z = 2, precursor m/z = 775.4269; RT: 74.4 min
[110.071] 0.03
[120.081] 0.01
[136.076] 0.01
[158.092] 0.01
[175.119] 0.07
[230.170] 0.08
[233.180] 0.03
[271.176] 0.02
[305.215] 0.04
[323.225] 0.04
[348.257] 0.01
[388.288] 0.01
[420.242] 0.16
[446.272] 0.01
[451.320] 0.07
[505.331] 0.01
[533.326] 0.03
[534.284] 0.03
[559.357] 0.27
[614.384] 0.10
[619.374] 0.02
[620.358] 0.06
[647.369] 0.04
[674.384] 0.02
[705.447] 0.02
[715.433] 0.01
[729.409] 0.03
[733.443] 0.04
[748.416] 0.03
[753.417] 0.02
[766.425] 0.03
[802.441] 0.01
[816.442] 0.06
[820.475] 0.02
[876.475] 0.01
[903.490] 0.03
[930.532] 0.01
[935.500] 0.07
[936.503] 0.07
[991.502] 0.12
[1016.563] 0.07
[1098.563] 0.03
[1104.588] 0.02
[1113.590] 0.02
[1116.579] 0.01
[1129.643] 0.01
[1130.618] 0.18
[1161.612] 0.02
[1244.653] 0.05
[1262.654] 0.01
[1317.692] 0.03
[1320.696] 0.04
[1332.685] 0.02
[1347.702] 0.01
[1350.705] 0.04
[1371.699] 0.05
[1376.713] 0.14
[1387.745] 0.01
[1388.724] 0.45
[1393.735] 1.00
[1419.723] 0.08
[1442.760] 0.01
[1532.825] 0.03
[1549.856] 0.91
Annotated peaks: 158.092 = y1-NH3 | 175.119 = y1 | 271.176 = y2-NH3 | 305.215 = whole tag | 420.242 = b1 | 446.272 = y4 | 534.284 = b2 | 559.357 = y5 | 619.374 = a3 | 647.369 = b3 | 674.384 = y6 | 748.416 = b4 | 766.425 = parent-H2O²⁺ | 802.441 = y7 | 876.475 = b5 | 903.490 = y8 | 991.502 = b6 | 1104.588 = b7 | 1113.590 = y10-NH3 | 1130.618 = y10 | 1161.612 = b8 | 1244.653 = b9-H2O | 1262.654 = b9 | 1549.856 = parent
Sequence: (tmtpro)-DNLTQDLGTLR
Certainty: very high, 99%
PTMs: a TMTpro tag on the N-terminus
Chemical formula: C59[13C]7H113N17[15N]2O23
Calculated monoisotopic mass: 1548.8432 Da
Precursor error: -2.6 ppm
Intensity explained: 42%
Bonds covered: 10 of 10
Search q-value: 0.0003
Organism: Rattus norvegicus
Precursor neutral mass: 1548.839 Da

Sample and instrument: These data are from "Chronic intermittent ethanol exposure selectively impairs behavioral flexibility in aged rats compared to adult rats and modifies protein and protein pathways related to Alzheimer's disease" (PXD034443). Taxonomy: Rattus norvegicus. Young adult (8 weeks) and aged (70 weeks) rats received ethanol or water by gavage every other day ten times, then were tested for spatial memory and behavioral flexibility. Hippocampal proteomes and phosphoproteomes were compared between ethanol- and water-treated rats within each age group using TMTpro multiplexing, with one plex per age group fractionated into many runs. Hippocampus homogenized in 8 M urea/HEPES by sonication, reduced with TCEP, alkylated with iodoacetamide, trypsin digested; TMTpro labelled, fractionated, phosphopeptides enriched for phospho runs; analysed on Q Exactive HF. Experimental condition: material: hippocampus; time: young adult (8 weeks old at start); tmt mix: ethanol gavage and water gavage rats; fraction: 2. Proteins were proteolysed with trypsin. Acquired on Q Exactive HF.